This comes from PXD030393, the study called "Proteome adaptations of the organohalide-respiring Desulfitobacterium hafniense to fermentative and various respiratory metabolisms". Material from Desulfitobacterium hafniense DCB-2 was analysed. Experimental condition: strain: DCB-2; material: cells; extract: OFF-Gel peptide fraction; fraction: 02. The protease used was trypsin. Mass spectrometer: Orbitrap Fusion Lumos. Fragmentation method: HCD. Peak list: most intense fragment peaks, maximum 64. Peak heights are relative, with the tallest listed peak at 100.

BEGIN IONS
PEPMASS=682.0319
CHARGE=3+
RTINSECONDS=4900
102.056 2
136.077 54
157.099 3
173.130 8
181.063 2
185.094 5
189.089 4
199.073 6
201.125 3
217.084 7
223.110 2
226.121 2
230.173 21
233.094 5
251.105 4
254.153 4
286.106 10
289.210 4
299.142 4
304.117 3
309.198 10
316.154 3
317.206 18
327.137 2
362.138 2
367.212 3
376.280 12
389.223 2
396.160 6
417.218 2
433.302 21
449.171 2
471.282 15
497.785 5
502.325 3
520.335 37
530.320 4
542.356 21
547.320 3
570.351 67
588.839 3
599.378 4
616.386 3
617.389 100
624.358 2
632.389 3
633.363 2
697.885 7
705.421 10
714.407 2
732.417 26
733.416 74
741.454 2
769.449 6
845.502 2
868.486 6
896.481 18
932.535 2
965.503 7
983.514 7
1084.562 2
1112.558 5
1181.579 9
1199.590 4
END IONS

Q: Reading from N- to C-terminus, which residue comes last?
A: Lysine, symbol K.

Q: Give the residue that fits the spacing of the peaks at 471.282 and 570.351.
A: That is a gap of 99.069, so it matches valine (V) (residue mass 99.068).

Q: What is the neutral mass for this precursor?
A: The value is 2043.074 Da, the product of (m/z − 1.00728) and 3.

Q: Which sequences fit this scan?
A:
- (tmt)-SPGVYYSESIDPSGK(tmt), 0.99

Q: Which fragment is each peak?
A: immonium E 102.056, immonium Y 136.077, int. GV 157.099, int. SI-CO 173.130, int. PS 185.094, int. SE-CO 189.089, int. SE-H2O 199.073, int. SI 201.125, int. SE 217.084, int. YS-CO 223.110, whole tag 230.173, int. YS-H2O 233.094, int. YS 251.105, int. PGV 254.153, int. SES-H2O 286.106, a1 289.210, int. YY-CO 299.142, int. SES 304.117, y4++ 309.198, int. SID 316.154, b1 317.206, int. YY 327.137, y1 376.280, int. PGVY 417.218, y2 433.302, b3 471.282, y3-H2O 502.325, y3 520.335, a4 542.356, b4 570.351, y4-H2O 599.378, y4 617.389, a5 705.421, y5-H2O 714.407, y5 732.417, b5 733.416, y6 845.502, a6 868.486, b6 896.481, y7 932.535, b7-H2O 965.503, b7 983.514, a8 1084.562, b8 1112.558, b9-H2O 1181.579, b9 1199.590

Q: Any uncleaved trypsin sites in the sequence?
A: Zero missed sites.

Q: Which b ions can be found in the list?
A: b1, b3, b4, b5, b6, b7, b8 and b9.

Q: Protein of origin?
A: DNA-directed RNA polymerase subunit beta (rpoB, B8G1V8), residues 139 to 153.

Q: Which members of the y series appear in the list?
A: y1, y2, y3, y4, y5, y6 and y7.